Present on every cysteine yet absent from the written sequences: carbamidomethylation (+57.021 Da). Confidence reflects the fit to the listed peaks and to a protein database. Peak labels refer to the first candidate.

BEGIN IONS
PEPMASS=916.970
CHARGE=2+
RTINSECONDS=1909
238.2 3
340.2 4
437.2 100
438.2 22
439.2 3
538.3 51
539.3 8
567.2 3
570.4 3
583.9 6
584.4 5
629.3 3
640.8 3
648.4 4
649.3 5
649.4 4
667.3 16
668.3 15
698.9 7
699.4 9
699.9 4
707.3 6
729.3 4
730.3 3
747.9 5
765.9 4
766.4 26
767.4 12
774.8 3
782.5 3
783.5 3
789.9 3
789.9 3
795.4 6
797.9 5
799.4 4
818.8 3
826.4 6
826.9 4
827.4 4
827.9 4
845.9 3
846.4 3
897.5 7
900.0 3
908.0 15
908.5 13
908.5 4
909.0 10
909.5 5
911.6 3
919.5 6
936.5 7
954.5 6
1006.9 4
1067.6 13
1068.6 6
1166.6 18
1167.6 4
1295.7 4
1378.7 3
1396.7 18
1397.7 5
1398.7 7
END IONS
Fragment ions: b3-18 (238.2), y3 (340.2), y4 (437.2), y4 isotope (438.2), y5 (538.3), y5 isotope (539.3), y6-18 (649.3), y6 (667.3), y7 (766.4), y7 isotope (767.4), b7 (782.5), y15^2+ (845.9), b8 (897.5), p-18^2+ (908.0), b9 (954.5), b10 (1067.6), b10 isotope (1068.6), b11 (1166.6), b11 isotope (1167.6), b12 (1295.7), b13-18 (1378.7), b13 (1396.7), b13 isotope (1397.7)
Best candidate: AALQERLDGLVETPTGY - near certain
Monoisotopic mass: 1831.9316 Da
Share of listed intensity explained: 64%
Backbone bonds with an ion: 9 of 16
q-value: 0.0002
Taxon: Homo sapiens
Measured neutral mass: 1831.925 Da

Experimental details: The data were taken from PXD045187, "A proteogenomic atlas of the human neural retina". The sample was taken from Homo sapiens. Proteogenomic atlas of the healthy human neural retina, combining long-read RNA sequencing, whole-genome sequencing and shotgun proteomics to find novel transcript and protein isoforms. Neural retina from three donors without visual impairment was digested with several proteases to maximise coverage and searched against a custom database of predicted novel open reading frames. Enzyme used for proteolysis: chymotrypsin. Mass spectrometer: timsTOF Pro 2. Low-resolution MS/MS; allow 0.5 m/z on fragment masses.